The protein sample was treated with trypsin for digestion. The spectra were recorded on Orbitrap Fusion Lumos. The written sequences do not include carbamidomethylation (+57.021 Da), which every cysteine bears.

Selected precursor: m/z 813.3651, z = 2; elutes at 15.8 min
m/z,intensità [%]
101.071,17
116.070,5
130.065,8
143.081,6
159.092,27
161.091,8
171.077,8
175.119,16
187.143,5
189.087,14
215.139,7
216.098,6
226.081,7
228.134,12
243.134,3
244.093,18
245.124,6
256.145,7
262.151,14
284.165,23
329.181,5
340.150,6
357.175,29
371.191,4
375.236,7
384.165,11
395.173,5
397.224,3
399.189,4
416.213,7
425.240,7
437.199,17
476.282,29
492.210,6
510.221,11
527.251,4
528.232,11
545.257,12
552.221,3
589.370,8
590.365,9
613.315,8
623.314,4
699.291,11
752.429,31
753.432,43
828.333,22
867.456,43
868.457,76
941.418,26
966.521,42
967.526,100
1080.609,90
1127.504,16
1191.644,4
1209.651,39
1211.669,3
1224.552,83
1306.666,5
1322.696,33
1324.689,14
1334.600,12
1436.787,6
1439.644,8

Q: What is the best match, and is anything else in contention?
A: WSQPWLEFDMMR - secure

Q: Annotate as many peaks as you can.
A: 101.071: imm Q, 159.092: imm W, 175.119: y1+, 384.165: b3-H2O+, 397.224: internal PWL, 437.199: y3+, 552.221: y4+, 699.291: y5+, 828.333: y6+, 941.418: y7+, 1127.504: y8+, 1224.552: y9+, 1334.600: y10-H2O+, 1439.644: y11+

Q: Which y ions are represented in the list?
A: y1, y3, y4, y5, y6, y7, y8, y9 and y11.

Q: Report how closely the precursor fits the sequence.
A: Theoretical m/z = 813.3656, thus error = -0.6 ppm.